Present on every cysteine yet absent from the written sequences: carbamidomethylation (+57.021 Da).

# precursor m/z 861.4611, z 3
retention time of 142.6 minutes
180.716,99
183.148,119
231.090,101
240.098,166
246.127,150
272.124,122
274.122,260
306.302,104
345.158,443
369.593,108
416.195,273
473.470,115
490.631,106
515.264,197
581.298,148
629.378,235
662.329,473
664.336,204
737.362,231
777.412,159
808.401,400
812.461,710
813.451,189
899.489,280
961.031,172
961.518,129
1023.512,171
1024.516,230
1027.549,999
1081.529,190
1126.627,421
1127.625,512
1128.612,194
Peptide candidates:
* CLAAVFPPSAIDTIVGASPLELNAR | 90%
Modifications: only the fixed ones; Molecular formula: C115H188N30O35S; Calculated mass: 2581.3574 Da; Precursor mass error: +1.6 ppm; Species: Nematostella vectensis
Fragment matches:
180.716,99 <n/a>
183.148,119 <n/a>
231.090,101 <n/a>
240.098,166 <n/a>
246.127,150 <a2>
272.124,122 <n/a>
274.122,260 <b2>
306.302,104 <n/a>
345.158,443 <b3>
369.593,108 <n/a>
416.195,273 <b4>
473.470,115 <n/a>
490.631,106 <n/a>
515.264,197 <b5>
581.298,148 <n/a>
629.378,235 <n/a>
662.329,473 <b6>
664.336,204 <n/a>
737.362,231 <n/a>
777.412,159 <n/a>
808.401,400 <n/a>
812.461,710 <y7>
813.451,189 <n/a>
899.489,280 <y8>
961.031,172 <y19++>
961.518,129 <n/a>
1023.512,171 <n/a>
1024.516,230 <n/a>
1027.549,999 <y10>
1081.529,190 <n/a>
1126.627,421 <y11>
1127.625,512 <y11 13C>
1128.612,194 <n/a>

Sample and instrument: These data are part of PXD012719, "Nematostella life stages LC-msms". Organism(s): Nematostella vectensis. Proteolysis: trypsin. These are HCD spectra acquired on Q Exactive.